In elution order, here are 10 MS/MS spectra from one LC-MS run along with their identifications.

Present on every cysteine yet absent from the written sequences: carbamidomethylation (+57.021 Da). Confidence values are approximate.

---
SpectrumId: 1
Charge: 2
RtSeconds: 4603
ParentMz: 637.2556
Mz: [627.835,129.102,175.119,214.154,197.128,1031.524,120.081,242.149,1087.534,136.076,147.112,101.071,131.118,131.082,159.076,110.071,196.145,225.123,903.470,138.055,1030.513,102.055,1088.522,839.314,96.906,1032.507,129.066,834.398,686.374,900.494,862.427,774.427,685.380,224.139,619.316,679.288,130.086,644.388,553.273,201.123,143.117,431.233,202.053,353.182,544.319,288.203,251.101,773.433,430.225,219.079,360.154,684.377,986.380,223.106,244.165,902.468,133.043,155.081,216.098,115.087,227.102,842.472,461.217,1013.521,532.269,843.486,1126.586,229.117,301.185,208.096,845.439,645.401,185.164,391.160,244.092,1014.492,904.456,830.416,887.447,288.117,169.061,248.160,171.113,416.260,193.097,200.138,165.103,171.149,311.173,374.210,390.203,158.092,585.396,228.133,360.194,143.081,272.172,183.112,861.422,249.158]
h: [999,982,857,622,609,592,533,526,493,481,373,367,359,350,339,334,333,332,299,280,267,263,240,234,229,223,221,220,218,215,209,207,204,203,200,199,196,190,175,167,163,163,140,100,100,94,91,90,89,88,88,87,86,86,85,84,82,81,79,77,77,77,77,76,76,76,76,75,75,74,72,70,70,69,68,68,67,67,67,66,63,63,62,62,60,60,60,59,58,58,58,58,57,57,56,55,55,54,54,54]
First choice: SAEFCSMCGPK - probable
Modifications: only the fixed ones
Peak assignments:
ion	m/z
y1-H2O	129.10
imm(F)	120.08
y1	147.11
a2	131.08
b2	159.08
imm(E)	102.06
y7	839.31
y6	679.29
y1-NH3	130.09
y8	986.38
y2	244.17
imm(C(cam))	133.04
y4	461.22
y3	301.19
b3	288.12

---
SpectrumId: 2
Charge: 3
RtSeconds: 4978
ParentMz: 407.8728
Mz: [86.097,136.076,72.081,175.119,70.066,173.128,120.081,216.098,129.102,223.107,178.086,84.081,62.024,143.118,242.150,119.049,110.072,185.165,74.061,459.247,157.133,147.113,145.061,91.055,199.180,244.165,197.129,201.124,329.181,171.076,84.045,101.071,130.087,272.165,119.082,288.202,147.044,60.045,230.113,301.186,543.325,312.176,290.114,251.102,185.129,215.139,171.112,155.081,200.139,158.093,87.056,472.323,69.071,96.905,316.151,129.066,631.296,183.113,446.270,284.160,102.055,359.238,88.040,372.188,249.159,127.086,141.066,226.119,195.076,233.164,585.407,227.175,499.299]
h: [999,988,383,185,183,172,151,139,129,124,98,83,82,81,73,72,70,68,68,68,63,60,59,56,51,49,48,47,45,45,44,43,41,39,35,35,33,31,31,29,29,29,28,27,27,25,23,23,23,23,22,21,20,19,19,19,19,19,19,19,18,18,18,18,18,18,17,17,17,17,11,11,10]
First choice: YSGALVGDFHR - secure
Modifications: none
Peak assignments:
ion	m/z
imm(L/I)	86.10
imm(Y)	136.08
imm(V)	72.08
y1	175.12
imm(F)	120.08
internal SGA	216.10
a2	223.11
internal GAL	242.15
imm(H)	110.07
y3	459.25
internal AL-CO	157.13
internal SG	145.06
internal SGAL	329.18
internal GA-CO	101.07
imm(S)	60.05
y2	312.18
b3-H2O	290.11
b2	251.10
internal AL	185.13
y1-NH3	158.09
y5++	316.15
internal GA	129.07
y5	631.30
imm(D)	88.04

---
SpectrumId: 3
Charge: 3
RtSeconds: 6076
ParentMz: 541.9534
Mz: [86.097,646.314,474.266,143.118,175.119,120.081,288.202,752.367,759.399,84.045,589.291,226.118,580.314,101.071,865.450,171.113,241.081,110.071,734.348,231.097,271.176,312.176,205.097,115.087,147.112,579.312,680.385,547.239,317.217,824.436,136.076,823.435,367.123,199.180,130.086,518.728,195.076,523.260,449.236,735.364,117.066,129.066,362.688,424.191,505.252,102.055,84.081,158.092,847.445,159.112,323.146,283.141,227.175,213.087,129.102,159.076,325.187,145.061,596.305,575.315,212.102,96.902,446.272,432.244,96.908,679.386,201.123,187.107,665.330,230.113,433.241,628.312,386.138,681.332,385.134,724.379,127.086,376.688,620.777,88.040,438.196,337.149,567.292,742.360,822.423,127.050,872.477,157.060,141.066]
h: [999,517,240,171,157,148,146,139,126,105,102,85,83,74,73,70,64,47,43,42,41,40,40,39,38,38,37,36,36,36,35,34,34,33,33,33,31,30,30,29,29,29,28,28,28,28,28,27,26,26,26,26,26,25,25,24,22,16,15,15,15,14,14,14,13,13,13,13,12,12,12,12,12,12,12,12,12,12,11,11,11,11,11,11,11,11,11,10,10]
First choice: GQHTVTGALLGDGELR - secure
Modifications: none
Peak assignments:
ion	m/z
imm(L/I)	86.10
y6	646.31
y4	474.27
internal LG-CO	143.12
y1	175.12
y2	288.20
b8	752.37
y7	759.40
imm(E-H2O)	84.05
y5	589.29
imm(Q)	101.07
b9	865.45
internal LG	171.11
imm(H)	110.07
y2-NH3	271.18
internal LL-CO	199.18
b5	523.26
internal GA	129.07
b4	424.19
b5-H2O	505.25
imm(E)	102.06
a2	158.09
b9-H2O	847.45
b3	323.15
internal LL	227.18
internal TG	159.08
internal TGA-H2O	212.10
internal TV	201.12
internal TGA	230.11
b7	681.33
b8++	376.69
imm(D)	88.04
y8	872.48
internal TG-H2O	141.07

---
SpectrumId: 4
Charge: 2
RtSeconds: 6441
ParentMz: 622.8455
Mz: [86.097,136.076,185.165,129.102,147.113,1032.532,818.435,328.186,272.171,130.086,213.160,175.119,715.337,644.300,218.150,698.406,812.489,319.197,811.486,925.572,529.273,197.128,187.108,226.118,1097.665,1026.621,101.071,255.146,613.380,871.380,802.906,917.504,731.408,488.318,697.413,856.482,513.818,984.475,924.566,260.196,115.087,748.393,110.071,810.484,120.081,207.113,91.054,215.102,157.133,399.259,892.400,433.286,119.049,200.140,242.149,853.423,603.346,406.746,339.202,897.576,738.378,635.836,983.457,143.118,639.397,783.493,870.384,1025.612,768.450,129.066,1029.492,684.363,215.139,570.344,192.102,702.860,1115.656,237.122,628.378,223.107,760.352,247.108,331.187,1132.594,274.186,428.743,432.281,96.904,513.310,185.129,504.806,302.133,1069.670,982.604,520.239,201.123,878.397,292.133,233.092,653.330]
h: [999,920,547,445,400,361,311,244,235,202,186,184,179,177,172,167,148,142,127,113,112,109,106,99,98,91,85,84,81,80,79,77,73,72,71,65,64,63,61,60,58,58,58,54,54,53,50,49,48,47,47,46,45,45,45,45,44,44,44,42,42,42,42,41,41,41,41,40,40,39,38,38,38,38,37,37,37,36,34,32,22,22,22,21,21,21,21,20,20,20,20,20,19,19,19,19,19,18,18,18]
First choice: LVDVSQDTIVR - secure
Modifications: none
Peak assignments:
ion	m/z
imm(L/I)	86.10
a2	185.17
y9	1032.53
y7	818.44
b3	328.19
b2	213.16
y1	175.12
imm(Q)	101.07
y8	917.50
y6	731.41
y4	488.32
y5	603.35
y2	274.19
internal DVS	302.13

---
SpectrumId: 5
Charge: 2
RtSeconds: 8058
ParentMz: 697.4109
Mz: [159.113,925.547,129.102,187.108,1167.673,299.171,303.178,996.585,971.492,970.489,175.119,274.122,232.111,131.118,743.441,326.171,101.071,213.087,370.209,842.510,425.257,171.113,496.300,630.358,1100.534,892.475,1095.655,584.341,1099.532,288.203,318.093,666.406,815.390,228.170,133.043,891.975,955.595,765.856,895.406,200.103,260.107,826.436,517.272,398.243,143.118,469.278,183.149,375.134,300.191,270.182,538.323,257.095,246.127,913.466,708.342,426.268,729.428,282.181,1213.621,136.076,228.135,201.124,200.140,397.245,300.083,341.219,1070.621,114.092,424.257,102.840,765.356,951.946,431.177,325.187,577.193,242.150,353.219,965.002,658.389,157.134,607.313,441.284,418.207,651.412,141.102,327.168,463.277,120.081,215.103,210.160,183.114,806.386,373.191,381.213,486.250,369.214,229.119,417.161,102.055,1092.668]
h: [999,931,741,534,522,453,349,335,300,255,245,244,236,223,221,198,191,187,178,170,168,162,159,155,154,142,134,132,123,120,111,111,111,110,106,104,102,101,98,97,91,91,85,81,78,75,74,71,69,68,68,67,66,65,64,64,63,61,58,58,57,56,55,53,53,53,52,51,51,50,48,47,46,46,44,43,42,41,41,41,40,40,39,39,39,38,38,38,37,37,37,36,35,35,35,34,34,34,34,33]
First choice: VAQVAPVAAAVLER - secure
Modifications: none
Peak assignments:
ion	m/z
y9	925.55
b3	299.17
y10	996.59
y1	175.12
imm(Q)	101.07
internal AQVA	370.21
b2	171.11
y11	1095.66
b4	398.24
a2	143.12
b5	469.28
y7	729.43
internal VAA	242.15
y6	658.39
a5	441.28
y9++	463.28
b4-NH3	381.21
imm(E)	102.06
Likely co-fragmented peptide: KVPDIVILVDQR, charge 2, m/z 697.92; its peaks: b2 228.17, y2 303.18, y3 418.21, y4 517.27, y5 630.36, y6 743.44, y7 842.51, y8 955.60, y9 1070.62, b10 1092.67, y10 1167.67

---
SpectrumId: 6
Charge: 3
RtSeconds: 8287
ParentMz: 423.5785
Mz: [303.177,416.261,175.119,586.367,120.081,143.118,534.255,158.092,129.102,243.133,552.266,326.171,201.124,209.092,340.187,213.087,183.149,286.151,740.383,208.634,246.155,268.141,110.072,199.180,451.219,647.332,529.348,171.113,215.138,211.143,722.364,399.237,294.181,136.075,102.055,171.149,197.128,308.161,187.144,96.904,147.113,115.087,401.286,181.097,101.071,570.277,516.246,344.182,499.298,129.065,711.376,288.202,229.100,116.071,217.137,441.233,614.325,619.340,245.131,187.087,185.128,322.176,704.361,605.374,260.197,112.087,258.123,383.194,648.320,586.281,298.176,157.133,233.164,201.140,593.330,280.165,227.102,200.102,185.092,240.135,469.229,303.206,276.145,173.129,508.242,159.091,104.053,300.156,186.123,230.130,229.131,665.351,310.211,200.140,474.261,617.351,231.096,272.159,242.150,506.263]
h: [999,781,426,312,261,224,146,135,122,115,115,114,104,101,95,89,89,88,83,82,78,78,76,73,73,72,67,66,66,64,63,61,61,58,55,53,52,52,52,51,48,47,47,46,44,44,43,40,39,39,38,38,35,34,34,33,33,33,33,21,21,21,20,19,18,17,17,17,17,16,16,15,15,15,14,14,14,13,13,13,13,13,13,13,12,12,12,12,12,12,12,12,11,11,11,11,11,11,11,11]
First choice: EPIETIGIIGAR - secure
Modifications: none
Peak assignments:
ion	m/z
y3	303.18
y4	416.26
y1	175.12
y6	586.37
internal IG-CO	143.12
y1-NH3	158.09
internal IE	243.13
b5-H2O	552.27
internal IET-H2O	326.17
b2-H2O	209.09
b3	340.19
internal ET-H2O	213.09
internal PI-CO	183.15
y3-NH3	286.15
b7	740.38
y4++	208.63
y2	246.16
b4-H2O	451.22
y5	529.35
internal IG	171.11
internal TI	215.14
internal PI	211.14
y4-NH3	399.24
a1	102.06
internal TI-H2O	197.13
internal TI-CO	187.14
internal GA-CO	101.07
b5	570.28
internal IET	344.18
internal GA	129.07
a4	441.23
b3-H2O	322.18
imm(R-NH3)	112.09
b2	227.10
b4	469.23
y2-NH3	229.13
b6-H2O	665.35
internal ET	231.10
internal TIG	272.16
internal IGA	242.15

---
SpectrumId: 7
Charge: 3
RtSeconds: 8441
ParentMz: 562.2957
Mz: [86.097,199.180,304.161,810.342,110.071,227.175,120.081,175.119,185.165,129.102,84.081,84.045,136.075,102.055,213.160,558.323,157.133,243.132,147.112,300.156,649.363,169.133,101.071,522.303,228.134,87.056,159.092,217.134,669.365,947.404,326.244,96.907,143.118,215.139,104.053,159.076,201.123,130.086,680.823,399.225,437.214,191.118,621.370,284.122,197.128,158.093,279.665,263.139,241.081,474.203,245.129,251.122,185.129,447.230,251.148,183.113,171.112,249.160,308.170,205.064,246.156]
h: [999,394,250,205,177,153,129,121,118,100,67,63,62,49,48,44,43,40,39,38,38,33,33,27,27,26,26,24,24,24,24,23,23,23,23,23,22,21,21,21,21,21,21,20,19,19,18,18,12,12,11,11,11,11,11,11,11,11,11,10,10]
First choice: IIVIEGLHPMYDER - probable
Modifications: none
Peak assignments:
ion	m/z
imm(L/I)	86.10
a2	199.18
y2	304.16
y6	810.34
imm(H)	110.07
b2	227.18
y1	175.12
internal IV-CO	185.17
imm(E-H2O)	84.05
imm(Y)	136.08
imm(E)	102.06
internal IV	213.16
internal IE	243.13
internal IEG	300.16
y7	947.40
b3	326.24
internal GL-CO	143.12
internal IE-CO	215.14
imm(M)	104.05
internal VIEG	399.23
internal EGLH	437.21
y1-NH3	158.09
y7++	474.20
internal LH	251.15
internal GL	171.11
internal GLH	308.17

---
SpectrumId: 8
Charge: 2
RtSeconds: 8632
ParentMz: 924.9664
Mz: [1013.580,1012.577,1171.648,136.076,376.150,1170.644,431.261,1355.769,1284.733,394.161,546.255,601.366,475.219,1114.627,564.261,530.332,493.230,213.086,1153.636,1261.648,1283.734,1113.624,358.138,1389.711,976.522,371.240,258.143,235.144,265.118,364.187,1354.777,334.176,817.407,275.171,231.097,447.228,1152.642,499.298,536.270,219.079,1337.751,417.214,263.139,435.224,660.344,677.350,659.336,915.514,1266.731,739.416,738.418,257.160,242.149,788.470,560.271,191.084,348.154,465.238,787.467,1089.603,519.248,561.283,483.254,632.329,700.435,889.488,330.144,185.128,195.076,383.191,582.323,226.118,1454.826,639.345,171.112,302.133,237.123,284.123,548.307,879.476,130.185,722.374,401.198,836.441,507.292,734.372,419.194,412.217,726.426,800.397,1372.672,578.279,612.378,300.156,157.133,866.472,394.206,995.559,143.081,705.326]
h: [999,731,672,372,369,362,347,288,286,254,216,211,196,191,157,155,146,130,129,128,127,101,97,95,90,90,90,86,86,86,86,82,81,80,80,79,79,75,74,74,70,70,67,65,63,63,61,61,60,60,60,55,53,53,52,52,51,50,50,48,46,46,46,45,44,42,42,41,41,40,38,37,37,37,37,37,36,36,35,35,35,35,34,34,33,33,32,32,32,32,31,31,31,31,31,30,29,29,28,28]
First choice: SMLQQGDLSYNLGAPVR - probable
Modifications: none
Peak assignments:
ion	m/z
imm(Y)	136.08
y12	1261.65
y13	1389.71
y9	976.52
y3	371.24
y5	499.30
b2	219.08
y2-NH3	257.16
a2	191.08
y10	1089.60
y8	889.49
y7	726.43
y13-NH3	1372.67
y6	612.38
Likely co-fragmented peptide: ETYVALGTPGASVAVGVQK, charge 2, m/z 924.00; its peaks: b2 231.10, y2 275.17, b3 394.16, y4 431.26, b4 493.23, y5 530.33, y6 601.37, b6 677.35, y7 700.44, b7 734.37, y8 787.47, y11 1012.58, y12 1113.62, y13 1170.64, y14 1283.73

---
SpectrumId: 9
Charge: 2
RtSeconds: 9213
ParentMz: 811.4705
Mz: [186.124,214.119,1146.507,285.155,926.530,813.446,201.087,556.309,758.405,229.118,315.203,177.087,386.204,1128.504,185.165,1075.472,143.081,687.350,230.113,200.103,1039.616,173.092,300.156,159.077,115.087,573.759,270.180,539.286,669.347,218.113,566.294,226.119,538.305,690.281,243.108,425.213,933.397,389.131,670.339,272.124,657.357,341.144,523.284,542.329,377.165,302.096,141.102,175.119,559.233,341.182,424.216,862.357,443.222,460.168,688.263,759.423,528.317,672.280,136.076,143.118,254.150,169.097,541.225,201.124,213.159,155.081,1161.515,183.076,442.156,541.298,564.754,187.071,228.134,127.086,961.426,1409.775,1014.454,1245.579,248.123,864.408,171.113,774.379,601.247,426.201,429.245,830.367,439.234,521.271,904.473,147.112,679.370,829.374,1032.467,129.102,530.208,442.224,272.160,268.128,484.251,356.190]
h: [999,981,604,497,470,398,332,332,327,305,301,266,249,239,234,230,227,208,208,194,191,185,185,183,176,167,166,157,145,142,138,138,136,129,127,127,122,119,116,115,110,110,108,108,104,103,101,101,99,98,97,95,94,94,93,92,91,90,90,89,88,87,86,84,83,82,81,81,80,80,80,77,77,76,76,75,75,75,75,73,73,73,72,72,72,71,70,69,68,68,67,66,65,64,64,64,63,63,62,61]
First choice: LVGANQIIGVDLNPAK - secure
Modifications: none
Peak assignments:
ion	m/z
y9	926.53
y8	813.45
y3	315.20
a2	185.17
y10	1039.62
b3	270.18
b6-NH3	566.29
y6	657.36
y5	542.33
y2-NH3	201.12
b2	213.16
y14	1409.78
y4	429.25
y1	147.11
b7-NH3	679.37
y1-H2O	129.10

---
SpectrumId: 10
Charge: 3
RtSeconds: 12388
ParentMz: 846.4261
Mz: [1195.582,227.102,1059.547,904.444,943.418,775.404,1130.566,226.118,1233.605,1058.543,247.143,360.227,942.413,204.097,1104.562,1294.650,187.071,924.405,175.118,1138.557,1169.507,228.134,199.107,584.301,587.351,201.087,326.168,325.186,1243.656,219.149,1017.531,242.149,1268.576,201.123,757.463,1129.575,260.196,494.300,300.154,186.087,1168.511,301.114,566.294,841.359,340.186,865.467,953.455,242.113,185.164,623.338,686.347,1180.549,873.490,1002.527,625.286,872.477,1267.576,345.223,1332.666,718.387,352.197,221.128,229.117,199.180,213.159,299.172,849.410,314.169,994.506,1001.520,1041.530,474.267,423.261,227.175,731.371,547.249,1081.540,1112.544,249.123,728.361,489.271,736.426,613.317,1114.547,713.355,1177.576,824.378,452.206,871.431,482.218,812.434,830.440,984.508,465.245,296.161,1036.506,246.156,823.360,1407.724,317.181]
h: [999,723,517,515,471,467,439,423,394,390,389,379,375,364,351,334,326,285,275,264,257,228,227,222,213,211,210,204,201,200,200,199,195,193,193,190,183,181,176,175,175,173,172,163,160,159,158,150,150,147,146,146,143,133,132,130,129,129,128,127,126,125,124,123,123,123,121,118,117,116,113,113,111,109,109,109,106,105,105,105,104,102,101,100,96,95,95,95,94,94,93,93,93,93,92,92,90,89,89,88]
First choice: TSAPQVFVDGQLVGGSEELEAYLK - probable
Modifications: none
Peak assignments:
ion	m/z
y11	1195.58
y12	1294.65
y10	1138.56
b6	584.30
internal PQV	325.19
y2	260.20
y4	494.30
internal DGQ	301.11
b6-H2O	566.29
y7	865.47
b3-H2O	242.11
y5	623.34
internal PQVFVD	686.35
internal GQL	299.17
internal LEA	314.17
y8	994.51
internal QVFV	474.27
y3	423.26
b7	731.37
y9	1081.54
b11-H2O	1112.54
y6	736.43
b7-H2O	713.36
y11-H2O	1177.58
b8-H2O	812.43
b8	830.44
internal LEA-H2O	296.16
y13	1407.72

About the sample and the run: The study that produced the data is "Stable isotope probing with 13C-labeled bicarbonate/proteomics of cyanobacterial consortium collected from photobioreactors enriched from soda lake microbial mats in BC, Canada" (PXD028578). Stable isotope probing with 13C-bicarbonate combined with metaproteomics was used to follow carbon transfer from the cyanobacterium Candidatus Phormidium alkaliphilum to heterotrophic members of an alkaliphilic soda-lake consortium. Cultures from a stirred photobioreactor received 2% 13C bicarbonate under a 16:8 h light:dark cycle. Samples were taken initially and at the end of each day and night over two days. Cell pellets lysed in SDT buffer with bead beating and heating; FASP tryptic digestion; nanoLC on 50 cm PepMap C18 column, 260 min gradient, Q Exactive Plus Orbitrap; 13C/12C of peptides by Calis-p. Sample details: organism: cyanobacterial consortium (Candidatus Phormidium alkaliphilum with heterotrophic bacteria); material: cell pellet; treatment: 13C-bicarbonate (2% 13C); setting: stirred photobioreactor, 16:8 h light:dark. Digestion of the proteins employed trypsin. Ions fragmented via HCD.